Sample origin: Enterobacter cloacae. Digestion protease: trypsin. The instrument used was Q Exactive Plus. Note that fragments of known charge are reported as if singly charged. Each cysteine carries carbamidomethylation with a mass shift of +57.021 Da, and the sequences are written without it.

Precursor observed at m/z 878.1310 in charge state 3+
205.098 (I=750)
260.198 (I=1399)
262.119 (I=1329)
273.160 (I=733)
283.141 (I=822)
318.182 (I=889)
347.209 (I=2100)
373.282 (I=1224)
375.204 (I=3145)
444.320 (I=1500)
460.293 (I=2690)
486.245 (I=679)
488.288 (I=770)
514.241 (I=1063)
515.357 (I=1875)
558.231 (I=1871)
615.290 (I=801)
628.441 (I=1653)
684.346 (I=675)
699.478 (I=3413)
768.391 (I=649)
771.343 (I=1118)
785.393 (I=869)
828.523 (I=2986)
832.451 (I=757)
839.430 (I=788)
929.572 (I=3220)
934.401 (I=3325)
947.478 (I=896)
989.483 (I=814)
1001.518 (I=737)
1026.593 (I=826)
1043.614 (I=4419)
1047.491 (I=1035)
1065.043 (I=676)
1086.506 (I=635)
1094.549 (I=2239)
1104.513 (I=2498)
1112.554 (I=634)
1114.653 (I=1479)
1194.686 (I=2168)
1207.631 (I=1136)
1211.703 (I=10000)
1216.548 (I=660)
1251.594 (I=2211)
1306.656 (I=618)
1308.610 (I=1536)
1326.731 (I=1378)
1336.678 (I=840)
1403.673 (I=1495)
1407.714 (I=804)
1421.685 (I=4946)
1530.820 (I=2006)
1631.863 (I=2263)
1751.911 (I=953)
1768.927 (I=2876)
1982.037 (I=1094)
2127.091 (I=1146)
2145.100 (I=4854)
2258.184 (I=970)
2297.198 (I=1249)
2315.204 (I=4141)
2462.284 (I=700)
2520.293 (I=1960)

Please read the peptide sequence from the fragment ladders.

Precursor m/z 878.1310 at 3+ works out to 2631.371 Da neutral mass.

Reading from the C-terminal end, the y series starts at water plus a proton (19.018):
y2 260.198: +241.180 = possibly K + L/I
y3 373.282: +113.084 = L/I
y4 444.320: +71.038 = A
y5 515.357: +71.037 = A
y6 628.441: +113.084 = L/I
y7 699.478: +71.037 = A
y8 828.523: +129.045 = E
y9 929.572: +101.049 = T
y10 1043.614: +114.042 = N
y11 1114.653: +71.039 = A
y12 1211.703: +97.050 = P
y13 1326.731: +115.028 = D
y15 1530.820: +204.089 = possibly F + G
y16 1631.863: +101.043 = T
y17 1768.927: +137.064 = H
y19 1982.037: +213.110 = possibly G + R, or N + V
y20 2145.100: +163.063 = Y
y21 2258.184: +113.084 = L/I
y22 2315.204: +57.020 = G
y23 2462.284: +147.080 = F
MH+ exceeds the last y ion by 170.09, corresponding to possibly A + V, or G + L/I

b fragments, read from the N-terminus, starting with one proton (1.007):
b ion 318.182: +317.175 = an unread stretch
b ion 375.204: +57.022 = G
b ion 488.288: +113.084 = L/I
b ion 1001.518: +513.230 = an unread stretch
b ion 1306.656: +305.138 = an unread stretch
b ion 1421.685: +115.029 = D

The steps fix <gap 170.09>FGLY<gap 213.110>HT<gap 204.089>DPANTEALAAL<gap 241.180>, where a mass stands for residues that they leave open. L = Leu or Ile.

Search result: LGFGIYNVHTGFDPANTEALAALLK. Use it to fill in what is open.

Gap 170.09 -> LG (170.106)
Gap 213.110 -> NV (213.111)
Gap 204.089 -> GF (204.090)
Gap 241.180 -> LK (241.179)
Whole peptide: calculated 2631.370 Da, measured 2631.371.

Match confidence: confident, 99%
Peak identities: {"1211.703": "y12", "1421.685": "b13", "2145.100": "y20", "1043.614": "y10", "2315.204": "y22", "699.478": "y7", "929.572": "y9", "375.204": "b4", "828.523": "y8", "1768.927": "y17", "460.293": "a5", "1631.863": "y16", "1194.686": "y12-NH3", "347.209": "a4", "1530.820": "y15", "515.357": "y5", "628.441": "y6", "444.320": "y4", "1403.673": "b13-H2O", "1114.653": "y11", "260.198": "y2", "1326.731": "y13", "262.119": "internal GFG", "2297.198": "y22-H2O", "373.282": "y3", "2127.091": "y20-H2O", "1982.037": "y19", "514.241": "internal YNVH", "2258.184": "y21", "1751.911": "y17-NH3", "318.182": "b3", "1026.593": "y10-NH3", "283.141": "internal PAN", "488.288": "b5", "205.098": "internal GF", "1001.518": "b9", "2462.284": "y23", "1306.656": "b12"}